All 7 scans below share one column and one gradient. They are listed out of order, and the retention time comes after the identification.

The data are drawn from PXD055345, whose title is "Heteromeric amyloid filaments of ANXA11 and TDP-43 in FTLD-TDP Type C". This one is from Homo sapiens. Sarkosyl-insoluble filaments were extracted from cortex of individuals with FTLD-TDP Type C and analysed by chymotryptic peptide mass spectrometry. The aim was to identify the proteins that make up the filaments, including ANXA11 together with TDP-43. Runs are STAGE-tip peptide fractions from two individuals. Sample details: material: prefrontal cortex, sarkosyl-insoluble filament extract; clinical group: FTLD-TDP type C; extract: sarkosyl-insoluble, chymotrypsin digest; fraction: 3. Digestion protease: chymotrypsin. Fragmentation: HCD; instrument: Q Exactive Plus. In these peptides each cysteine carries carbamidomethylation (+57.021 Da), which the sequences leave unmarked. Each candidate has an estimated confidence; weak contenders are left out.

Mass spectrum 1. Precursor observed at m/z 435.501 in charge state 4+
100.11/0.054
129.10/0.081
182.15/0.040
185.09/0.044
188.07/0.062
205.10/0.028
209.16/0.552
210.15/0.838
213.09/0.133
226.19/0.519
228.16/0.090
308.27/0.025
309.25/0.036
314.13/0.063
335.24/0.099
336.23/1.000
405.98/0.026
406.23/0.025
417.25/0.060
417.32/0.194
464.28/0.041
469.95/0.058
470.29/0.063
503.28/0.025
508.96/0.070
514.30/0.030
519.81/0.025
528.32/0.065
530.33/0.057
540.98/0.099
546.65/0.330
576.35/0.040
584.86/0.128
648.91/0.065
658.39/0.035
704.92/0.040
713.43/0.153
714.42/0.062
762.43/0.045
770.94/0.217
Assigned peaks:
417.25	y3
530.33	y4
658.39	y5
528.32	y8²⁺
584.86	y9²⁺
648.91	y10²⁺
713.43	y11²⁺
770.94	y12²⁺
514.30	y12³⁺
546.65	y13³⁺
314.13	b3
519.81	y8-NH3²⁺
576.35	y9-NH3²⁺
704.92	y11-NH3²⁺
762.43	y12-NH3²⁺
Potential peptides:
- TPDEKLRLQQLREL	almost certain, 99%
Recorded at 68.2 min

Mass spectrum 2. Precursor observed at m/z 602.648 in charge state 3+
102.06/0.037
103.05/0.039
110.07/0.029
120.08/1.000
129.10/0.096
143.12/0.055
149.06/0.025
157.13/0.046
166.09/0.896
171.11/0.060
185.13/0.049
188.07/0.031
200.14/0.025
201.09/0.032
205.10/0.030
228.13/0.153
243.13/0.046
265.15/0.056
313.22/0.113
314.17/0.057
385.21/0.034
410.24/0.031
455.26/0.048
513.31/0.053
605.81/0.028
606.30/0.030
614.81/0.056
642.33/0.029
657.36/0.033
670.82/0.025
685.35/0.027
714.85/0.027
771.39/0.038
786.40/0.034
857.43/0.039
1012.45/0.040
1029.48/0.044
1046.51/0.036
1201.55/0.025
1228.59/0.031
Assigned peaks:
166.09	y1
265.15	y2
171.11	b2
228.13	b3
455.26	b5
685.35	b7
786.40	b8
1029.48	b10
1228.59	b12
614.81	b12²⁺
771.39	b15²⁺
1012.45	b10-NH3
605.81	b12-H2O²⁺
606.30	b12-NH3²⁺
143.12	a2
200.14	a3
657.36	a7
157.13	internal AL-CO
185.13	internal AL
201.09	internal EA
243.13	internal LE
313.22	internal KAL
314.17	internal ALE
385.21	internal ALEA
102.06	Imm-E
120.08	Imm-F
Potential peptides:
- IGGLNTETNEKALEAVF	almost certain, 99%
Recorded at 93.8 min

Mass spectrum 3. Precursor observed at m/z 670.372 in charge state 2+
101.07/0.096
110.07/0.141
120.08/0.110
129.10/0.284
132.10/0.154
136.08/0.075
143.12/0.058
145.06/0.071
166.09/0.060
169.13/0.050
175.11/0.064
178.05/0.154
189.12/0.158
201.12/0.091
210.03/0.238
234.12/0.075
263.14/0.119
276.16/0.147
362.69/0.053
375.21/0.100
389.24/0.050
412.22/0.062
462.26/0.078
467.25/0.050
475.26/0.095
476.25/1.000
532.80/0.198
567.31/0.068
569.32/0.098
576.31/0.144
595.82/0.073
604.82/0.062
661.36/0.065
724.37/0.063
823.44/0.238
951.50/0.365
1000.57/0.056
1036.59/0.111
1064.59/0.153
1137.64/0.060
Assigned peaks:
132.10	y1
189.12	y2
276.16	y3
389.24	y4
1000.57	y9
1137.64	y10
569.32	y10²⁺
724.37	b6
362.69	b6²⁺
823.44	b7
412.22	b7²⁺
951.50	b8
476.25	b8²⁺
1064.59	b9
532.80	b9²⁺
576.31	b10²⁺
604.82	b11²⁺
467.25	b8-H2O²⁺
567.31	b10-H2O²⁺
595.82	b11-H2O²⁺
175.11	a2
1036.59	a9
661.36	p-H2O²⁺
145.06	internal SG
201.12	internal IS
101.07	Imm-Q
110.07	Imm-H
Potential peptides:
- TTHERVVQISGL	almost certain, 99%
Recorded at 54.6 min

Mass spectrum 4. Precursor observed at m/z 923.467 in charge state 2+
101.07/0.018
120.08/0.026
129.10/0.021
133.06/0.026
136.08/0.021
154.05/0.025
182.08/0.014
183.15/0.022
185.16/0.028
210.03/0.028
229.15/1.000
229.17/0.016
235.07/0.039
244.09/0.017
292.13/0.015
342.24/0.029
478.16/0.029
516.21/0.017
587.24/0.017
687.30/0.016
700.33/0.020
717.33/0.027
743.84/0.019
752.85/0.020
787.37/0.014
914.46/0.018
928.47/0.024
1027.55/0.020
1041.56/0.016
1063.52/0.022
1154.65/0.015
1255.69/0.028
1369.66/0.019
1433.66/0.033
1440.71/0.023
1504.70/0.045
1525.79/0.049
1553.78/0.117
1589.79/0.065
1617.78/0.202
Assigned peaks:
229.15	y2
342.24	y3
928.47	y8
1041.56	y9
1154.65	y10
1255.69	y11
235.07	b2
478.16	b4
1433.66	b12
717.33	b12²⁺
1504.70	b13
752.85	b13²⁺
1617.78	b14
787.37	b7-H2O
1369.66	b12-CH4SO
1440.71	b13-CH4SO
743.84	b13-H2O²⁺
1553.78	b14-CH4SO
1589.79	a14
914.46	p-H2O²⁺
244.09	internal QD
516.21	internal RDED
101.07	Imm-Q
Potential peptides:
- SM(ox)QDLTLIRDEDALPL	almost certain, 99%
Recorded at 95.0 min

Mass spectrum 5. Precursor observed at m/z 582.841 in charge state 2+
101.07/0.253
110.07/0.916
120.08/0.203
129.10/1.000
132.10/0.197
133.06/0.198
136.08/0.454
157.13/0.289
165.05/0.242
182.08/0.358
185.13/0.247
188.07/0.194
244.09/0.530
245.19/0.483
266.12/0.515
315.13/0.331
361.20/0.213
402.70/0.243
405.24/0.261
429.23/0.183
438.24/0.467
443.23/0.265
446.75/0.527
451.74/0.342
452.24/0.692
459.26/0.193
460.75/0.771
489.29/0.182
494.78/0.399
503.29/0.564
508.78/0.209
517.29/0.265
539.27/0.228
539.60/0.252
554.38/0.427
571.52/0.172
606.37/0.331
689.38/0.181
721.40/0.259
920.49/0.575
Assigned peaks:
132.10	y1
245.19	y2
266.12	b2
606.37	b5
721.40	b6
361.20	b6²⁺
920.49	b8
460.75	b8²⁺
517.29	b9²⁺
489.29	b4-H2O
451.74	b8-H2O²⁺
452.24	b8-NH3²⁺
508.78	b9-NH3²⁺
157.13	internal AL-CO
185.13	internal AL
244.09	internal DQ
315.13	internal DQA
101.07	Imm-Q
110.07	Imm-H
Potential peptides:
- HQKLVDQALL	almost certain, 99%
Recorded at 55.4 min

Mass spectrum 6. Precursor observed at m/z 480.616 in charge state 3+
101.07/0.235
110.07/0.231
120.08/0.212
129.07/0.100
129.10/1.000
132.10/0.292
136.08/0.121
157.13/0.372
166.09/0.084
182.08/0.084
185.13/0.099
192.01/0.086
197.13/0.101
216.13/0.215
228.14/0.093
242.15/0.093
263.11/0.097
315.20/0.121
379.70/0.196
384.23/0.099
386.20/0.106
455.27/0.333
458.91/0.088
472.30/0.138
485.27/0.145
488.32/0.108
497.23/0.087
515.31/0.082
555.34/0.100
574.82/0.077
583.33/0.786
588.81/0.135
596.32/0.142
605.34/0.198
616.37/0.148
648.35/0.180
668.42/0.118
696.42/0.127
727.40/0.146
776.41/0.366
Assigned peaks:
132.10	y1
616.37	y6
384.23	b4
455.27	b5
583.33	b6
696.42	b7
605.34	b12²⁺
727.40	y7-NH3
120.08	b2-NH3²⁺
555.34	a6
668.42	a7
228.14	internal VAG
386.20	internal GAKE
101.07	Imm-Q
Potential peptides:
- RVAGAQIQGAKEVL	almost certain, 99%
Recorded at 46.9 min

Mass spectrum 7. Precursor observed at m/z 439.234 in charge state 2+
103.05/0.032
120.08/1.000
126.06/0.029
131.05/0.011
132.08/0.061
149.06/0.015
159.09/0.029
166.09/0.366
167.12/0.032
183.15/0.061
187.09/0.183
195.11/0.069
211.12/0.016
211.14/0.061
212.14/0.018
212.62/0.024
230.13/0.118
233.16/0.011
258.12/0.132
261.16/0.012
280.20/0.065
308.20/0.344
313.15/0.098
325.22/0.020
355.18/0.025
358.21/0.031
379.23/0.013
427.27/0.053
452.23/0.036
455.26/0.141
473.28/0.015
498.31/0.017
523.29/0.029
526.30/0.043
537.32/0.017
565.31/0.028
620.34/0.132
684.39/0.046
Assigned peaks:
166.09	y1
313.15	y2
523.29	y4
620.34	y5
258.12	b2
355.18	b3
452.23	b4
565.31	b5
230.13	a2
537.32	a5
167.12	internal PP-CO
183.15	internal PI-CO
195.11	internal PP
211.14	internal PI
233.16	internal IF-CO
261.16	internal IF
308.20	internal PPI
358.21	internal PIF
455.26	internal PPIF
120.08	Imm-F
159.09	Imm-W
Potential peptides:
- AWPPIFF	almost certain, 99%
Recorded at 98.9 min